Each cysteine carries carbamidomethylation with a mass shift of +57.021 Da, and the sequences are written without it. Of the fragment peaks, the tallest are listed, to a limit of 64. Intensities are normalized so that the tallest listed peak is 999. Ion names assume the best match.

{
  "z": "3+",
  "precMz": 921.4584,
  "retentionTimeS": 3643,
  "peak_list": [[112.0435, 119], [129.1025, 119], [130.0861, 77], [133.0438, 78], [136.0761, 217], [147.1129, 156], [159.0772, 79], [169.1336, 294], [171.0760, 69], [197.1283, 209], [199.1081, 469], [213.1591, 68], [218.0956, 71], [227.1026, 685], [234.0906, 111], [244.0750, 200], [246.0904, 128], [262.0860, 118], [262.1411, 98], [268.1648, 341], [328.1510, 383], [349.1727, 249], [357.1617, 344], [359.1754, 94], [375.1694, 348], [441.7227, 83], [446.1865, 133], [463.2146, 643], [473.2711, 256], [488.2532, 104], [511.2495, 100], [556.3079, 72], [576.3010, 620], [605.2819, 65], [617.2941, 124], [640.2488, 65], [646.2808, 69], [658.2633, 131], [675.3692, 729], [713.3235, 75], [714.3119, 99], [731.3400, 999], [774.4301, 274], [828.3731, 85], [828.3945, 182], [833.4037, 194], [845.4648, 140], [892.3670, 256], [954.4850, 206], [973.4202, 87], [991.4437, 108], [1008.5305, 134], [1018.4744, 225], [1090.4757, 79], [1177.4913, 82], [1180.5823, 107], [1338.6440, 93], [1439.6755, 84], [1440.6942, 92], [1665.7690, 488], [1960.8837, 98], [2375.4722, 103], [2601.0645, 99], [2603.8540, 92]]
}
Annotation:
mz,ion
129.10,y1-H2O
130.09,y1-NH3
133.04,a1
136.08,Imm-Y
147.11,y1
159.08,int(TG)
169.13,int(PV-CO)
197.13,int(PV)
199.11,int(PE-CO)
213.16,int(VI)
227.10,int(PE)
234.09,a2
244.08,b2-H2O
262.09,b2
262.14,y2
268.16,int(PVA)
328.15,int(PET)
349.17,y3
357.16,b3-H2O
375.17,b3
446.19,y4-NH3
463.21,y4
488.25,b4
576.30,y5
617.29,b5
675.37,y6
713.32,b6-H2O
714.31,b6-NH3
731.34,b6
774.43,y7
828.39,b7
833.40,y16 2+
845.46,y8
1008.53,y9
1180.58,y11
1338.64,y13
1439.68,y14
1665.77,y16
Putative peptide: CTLLENPVAVPETGTGDYAVVINSDK [99%]
Monoisotopic mass: 2761.3480 Da | Error: +1.9 ppm | Bond coverage: 19 of 25 | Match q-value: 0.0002 | Protein: SirA family protein (TPE_1194, S6A8E5) | Residues: 77-102 | Observed mass: 2761.353 Da

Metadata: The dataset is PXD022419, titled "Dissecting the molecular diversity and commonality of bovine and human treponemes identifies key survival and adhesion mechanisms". Sample details: organism: Treponema pedis; material: cell pellet. The proteins had been digested by trypsin. MS/MS acquired on Q Exactive.